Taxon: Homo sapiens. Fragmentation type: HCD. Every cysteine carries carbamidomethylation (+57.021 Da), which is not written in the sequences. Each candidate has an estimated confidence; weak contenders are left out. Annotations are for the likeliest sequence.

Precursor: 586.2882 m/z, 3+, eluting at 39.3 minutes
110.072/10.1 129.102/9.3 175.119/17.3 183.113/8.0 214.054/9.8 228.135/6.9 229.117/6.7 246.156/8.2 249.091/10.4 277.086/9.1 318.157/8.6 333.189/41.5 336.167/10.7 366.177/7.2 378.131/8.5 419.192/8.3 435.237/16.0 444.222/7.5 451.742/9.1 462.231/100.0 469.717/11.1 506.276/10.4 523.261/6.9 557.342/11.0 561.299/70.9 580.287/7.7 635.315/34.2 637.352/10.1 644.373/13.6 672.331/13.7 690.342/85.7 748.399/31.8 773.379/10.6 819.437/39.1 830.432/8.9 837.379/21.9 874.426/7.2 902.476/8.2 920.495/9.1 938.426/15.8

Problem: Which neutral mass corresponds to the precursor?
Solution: (m/z − 1.00728) × 3 = 1755.843 Da.

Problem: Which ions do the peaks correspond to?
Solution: 175.12 is y1 +R | 246.16 is y2 +A | 333.19 is y3 +S | 462.23 is y4 +E | 561.30 is y5 +V | 690.34 is y6 +E | 837.38 is y7 +M(ox) | 419.19 is y7++ | 938.43 is y8 +T | 469.72 is y8++ | 336.17 is b3 +PTH | 435.24 is b4 +V | 506.28 is b5 +A | 635.32 is b6 +E | 748.40 is b7 +L | 819.44 is b8 +A | 444.22 is y4-H2O | 672.33 is y6-H2O | 773.38 is y7-CH4SO | 874.43 is y8-CH4SO | 902.48 is b9-H2O | 451.74 is b9-H2O++ | 580.29 is parent-H2O+++ | 229.12 is int EV | 249.09 is int TM(ox) | 277.09 is int M(ox)E | 378.13 is int TM(ox)E | 110.07 is imm(H)

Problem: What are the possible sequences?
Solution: PTHVAELATM(ox)EVESAR (0.99)

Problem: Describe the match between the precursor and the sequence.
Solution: Using the theoretical m/z of 586.2893, one obtains an error of -1.9 ppm.

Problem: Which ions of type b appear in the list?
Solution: b3, b4, b5, b6, b7 and b8.

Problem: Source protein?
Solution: Sorting nexin-15 (SNX15, Q9NRS6), residues 228 to 243.

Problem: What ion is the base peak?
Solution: At m/z 462.231 the ion is y4, which denotes the last 4 residues (ESAR), charge 1+.